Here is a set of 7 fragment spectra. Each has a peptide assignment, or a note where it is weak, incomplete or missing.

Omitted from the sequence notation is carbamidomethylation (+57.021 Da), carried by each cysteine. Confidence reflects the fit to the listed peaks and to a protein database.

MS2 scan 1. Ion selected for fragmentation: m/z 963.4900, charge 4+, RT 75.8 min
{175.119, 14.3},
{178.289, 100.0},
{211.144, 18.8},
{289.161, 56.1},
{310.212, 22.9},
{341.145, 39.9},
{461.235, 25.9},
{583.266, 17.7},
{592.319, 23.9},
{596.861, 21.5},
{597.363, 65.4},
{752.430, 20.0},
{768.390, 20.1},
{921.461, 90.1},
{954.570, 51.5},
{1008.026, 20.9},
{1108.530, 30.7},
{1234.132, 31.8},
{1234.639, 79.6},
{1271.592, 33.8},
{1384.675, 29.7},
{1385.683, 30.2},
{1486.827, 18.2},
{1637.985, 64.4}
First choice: GPGEPPPTLFDYLPADGLLVVDESHVTIPQIGGMYR (low)
Ion assignments:
* 175.12 = y1+
* 211.14 = internal LP
* 341.15 = b4+
* 461.24 = y8++
* 583.27 = y5+
* 921.46 = y8+
* 1108.53 = b11+
* 1234.13 = y23++
* 1234.64 = y23++ isotope
* 1271.59 = b12+
* 1384.68 = b13+
* 1385.68 = b13+ isotope

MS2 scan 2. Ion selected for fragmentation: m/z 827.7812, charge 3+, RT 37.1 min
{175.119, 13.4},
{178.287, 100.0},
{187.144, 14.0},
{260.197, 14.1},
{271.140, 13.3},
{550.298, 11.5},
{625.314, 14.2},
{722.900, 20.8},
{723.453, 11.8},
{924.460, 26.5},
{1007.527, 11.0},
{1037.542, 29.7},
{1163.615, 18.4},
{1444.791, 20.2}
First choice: TLCLHEGIIPALESSHALAHALK (high)
Molecular formula: C110H181N31O32S; Theoretical neutral mass: 2480.3210 Da; Error: +0.3 ppm; Protein: Tryptophan synthase beta chain (trpB, Q8X7B6)
Ion assignments:
* 187.14 = a2+
* 260.20 = y2+
* 625.31 = b5+
* 722.90 = y14++
* 723.45 = y7+
* 924.46 = b8+
* 1007.53 = b19++
* 1037.54 = b9+
* 1163.62 = y11+
* 1444.79 = y14+

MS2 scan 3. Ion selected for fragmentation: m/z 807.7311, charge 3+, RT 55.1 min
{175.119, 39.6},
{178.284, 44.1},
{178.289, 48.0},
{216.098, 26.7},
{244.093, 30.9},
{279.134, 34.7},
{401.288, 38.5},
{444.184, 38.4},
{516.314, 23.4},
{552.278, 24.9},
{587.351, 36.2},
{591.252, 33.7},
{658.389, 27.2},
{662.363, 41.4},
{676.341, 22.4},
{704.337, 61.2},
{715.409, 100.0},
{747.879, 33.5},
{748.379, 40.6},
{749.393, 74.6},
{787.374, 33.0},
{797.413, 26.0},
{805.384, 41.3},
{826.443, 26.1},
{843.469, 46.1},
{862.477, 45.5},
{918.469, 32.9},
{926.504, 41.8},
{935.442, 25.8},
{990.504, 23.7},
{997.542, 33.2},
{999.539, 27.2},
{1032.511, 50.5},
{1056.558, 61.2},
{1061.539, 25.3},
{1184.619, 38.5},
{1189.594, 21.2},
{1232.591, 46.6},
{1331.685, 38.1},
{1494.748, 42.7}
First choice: RGDDFITLNAEQAM[Oxidation]QGAADILR (very high)
Molecular formula: C101H165N31O36S; Theoretical neutral mass: 2420.1754 Da; Error: -1.6 ppm; Protein: NADH-quinone oxidoreductase subunit G (nuoG, Q8XCX2)
Ion assignments:
* 175.12 = y1+
* 401.29 = y3+
* 444.18 = b4+
* 516.31 = y4+
* 552.28 = b10++
* 587.35 = y5+
* 591.25 = b5+
* 658.39 = y6+
* 676.34 = a6+
* 704.34 = b6+
* 715.41 = y7+
* 787.37 = b7-H2O+
* 805.38 = b7+
* 826.44 = y8-NH3+
* 843.47 = y8+
* 918.47 = b8+
* 926.50 = y9-CH4SO+
* 990.50 = y9+
* 997.54 = y10-CH4SO+
* 1032.51 = b9+
* 1061.54 = y10+
* 1189.59 = y11+
* 1232.59 = b11+

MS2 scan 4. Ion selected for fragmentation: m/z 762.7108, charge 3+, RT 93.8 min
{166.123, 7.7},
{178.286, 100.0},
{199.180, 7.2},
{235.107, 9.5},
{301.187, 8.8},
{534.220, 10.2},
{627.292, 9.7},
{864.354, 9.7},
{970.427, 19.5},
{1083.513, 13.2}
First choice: ALCDEFGALLIIDEVM[Oxidation]TGFR (low)
Ion assignments:
* 627.29 = y5+
* 864.35 = b8+
* 970.43 = y8+
* 1083.51 = y9+

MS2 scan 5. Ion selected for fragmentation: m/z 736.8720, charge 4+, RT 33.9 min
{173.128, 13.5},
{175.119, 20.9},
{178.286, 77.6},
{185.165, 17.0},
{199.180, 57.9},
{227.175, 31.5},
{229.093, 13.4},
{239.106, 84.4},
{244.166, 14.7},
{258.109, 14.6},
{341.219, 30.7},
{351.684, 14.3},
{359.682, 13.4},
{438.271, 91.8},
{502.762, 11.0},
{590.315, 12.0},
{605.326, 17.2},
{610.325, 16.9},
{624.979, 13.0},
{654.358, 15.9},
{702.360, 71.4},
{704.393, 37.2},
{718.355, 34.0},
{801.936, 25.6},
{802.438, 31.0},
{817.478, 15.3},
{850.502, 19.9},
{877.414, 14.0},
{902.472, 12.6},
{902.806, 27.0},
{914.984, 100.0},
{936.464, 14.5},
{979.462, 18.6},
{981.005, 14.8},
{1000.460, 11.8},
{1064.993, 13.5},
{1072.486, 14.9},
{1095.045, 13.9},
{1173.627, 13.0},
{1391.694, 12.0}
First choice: ILEQCLNNMPEGPFKADHPLTTPPPK (high)
Molecular formula: C131H206N34O39S2; Theoretical neutral mass: 2943.4623 Da; Error: -1.2 ppm; Protein: NADH-quinone oxidoreductase subunit C/D (nuoC, Q8XCW9)
Ion assignments:
* 199.18 = a2+
* 227.18 = b2+
* 244.17 = y2+
* 341.22 = y3+
* 438.27 = y4+
* 610.33 = y17+++
* 801.94 = y15++
* 802.44 = y15++ isotope
* 850.50 = y8+
* 914.98 = y17++
* 979.46 = b17++
* 1173.63 = y11+

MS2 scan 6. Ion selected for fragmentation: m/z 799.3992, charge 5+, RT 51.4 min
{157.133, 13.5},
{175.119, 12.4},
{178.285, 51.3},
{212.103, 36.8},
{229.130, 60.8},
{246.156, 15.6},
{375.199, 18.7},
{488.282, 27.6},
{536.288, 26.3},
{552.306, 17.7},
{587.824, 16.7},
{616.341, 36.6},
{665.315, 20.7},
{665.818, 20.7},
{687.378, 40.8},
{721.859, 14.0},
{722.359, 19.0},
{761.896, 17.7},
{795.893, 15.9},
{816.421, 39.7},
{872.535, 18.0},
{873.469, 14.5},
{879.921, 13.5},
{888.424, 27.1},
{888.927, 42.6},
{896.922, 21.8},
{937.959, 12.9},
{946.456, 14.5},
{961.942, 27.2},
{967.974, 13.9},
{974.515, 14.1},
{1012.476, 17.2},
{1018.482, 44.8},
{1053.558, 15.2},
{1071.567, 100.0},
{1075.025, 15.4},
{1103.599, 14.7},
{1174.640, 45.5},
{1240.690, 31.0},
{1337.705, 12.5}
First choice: AIQLHPLVCAAYNADFDGDQM[Oxidation]AVHVPLTLEAQLEAR (high)
Molecular formula: C175H274N48O55S2; Theoretical neutral mass: 3991.9561 Da; Error: +0.9 ppm; Protein: DNA-directed RNA polymerase subunit beta' (rpoC, P0A8T8)
Ion assignments:
* 157.13 = a2+
* 175.12 = y1+
* 229.13 = y2-NH3+
* 246.16 = y2+
* 375.20 = y3+
* 488.28 = y4+
* 552.31 = b10++
* 587.82 = b11++
* 616.34 = y5+
* 687.38 = y6+
* 761.90 = b14++
* 816.42 = y7+
* 872.54 = b8+
* 1103.60 = b10+
* 1174.64 = b11+
* 1240.69 = y11+
* 1337.71 = b12+

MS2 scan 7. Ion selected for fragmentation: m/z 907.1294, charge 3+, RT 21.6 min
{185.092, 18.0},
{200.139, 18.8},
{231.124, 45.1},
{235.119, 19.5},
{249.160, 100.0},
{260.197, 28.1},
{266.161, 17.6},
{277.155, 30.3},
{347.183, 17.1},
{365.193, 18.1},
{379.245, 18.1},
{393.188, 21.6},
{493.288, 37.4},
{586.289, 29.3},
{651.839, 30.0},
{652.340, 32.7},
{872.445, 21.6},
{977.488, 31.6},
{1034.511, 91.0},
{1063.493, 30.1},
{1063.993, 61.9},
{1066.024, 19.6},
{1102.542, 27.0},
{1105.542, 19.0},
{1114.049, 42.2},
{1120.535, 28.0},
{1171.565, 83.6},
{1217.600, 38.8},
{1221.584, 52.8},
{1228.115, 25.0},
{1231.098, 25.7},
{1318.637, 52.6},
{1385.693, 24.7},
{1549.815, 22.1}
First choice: KHNLPHNSLNFVFHGGSGSTAQEIK (high)
Molecular formula: C120H183N37O36; Theoretical neutral mass: 2718.3626 Da; Error: +1.4 ppm; Protein: Fructose-bisphosphate aldolase class 2 (fbaA, P0AB72)
Ion assignments:
* 235.12 = internal PH
* 260.20 = y2+
* 266.16 = b2+
* 365.19 = internal HNL
* 493.29 = b4+
* 586.29 = y12++
* 651.84 = b11++
* 652.34 = b11++ isotope
* 977.49 = y10+
* 1034.51 = y11+
* 1105.54 = y21-NH3++
* 1114.05 = y21++
* 1171.57 = y12+
* 1221.58 = b23-H2O++
* 1318.64 = y13+

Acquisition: Source organism: Escherichia coli. enzyme=trypsin. Measured on Orbitrap Fusion Lumos.